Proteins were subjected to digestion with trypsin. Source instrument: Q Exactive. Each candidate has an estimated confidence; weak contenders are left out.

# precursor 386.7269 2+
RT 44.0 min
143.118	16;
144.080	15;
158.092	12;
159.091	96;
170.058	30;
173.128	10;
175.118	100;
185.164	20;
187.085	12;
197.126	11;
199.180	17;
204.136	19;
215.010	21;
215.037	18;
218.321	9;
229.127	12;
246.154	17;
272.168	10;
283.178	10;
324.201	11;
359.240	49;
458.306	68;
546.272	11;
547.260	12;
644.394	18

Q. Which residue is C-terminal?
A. Residue: arginine (R).

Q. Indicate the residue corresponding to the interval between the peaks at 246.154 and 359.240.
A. Difference 113.086, in line with leucine or isoleucine (L/I) (residue mass 113.084).

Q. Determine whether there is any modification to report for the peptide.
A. No modifications to list.

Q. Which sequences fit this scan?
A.
1. GAWVLAR [0.99]

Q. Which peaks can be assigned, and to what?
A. y1-NH3 (158.092), W immonium (159.091), y1 (175.118), y2-NH3 (229.127), y2 (246.154), y3 (359.240), y4 (458.306), y5 (644.394)

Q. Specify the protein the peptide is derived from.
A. Cyclase (TB18.1, L7W1Q6), residues 51 to 57 (other genes whose proteins hold it: 1).

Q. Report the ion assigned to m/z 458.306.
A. The ion y4 accounts for m/z 458.306: the last 4 residues (VLAR), charge 1+.